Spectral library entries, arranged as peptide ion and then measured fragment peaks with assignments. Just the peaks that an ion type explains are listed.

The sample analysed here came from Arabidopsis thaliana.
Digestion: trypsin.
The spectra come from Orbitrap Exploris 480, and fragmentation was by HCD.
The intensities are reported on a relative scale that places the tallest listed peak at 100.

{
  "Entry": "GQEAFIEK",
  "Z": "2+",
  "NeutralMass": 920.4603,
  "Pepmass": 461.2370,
  "Mz": [120.081,129.102,130.086,147.112,169.061,186.087,258.144,276.154,607.344],
  "intensity": [39,100,43,60,20,20,38,20,13],
  "label": ["imm(F)","y1-H2O","y1-NH3","y1","b2-NH3","b2","y2-H2O","y2","y5"]
}
Chance of being right: 98%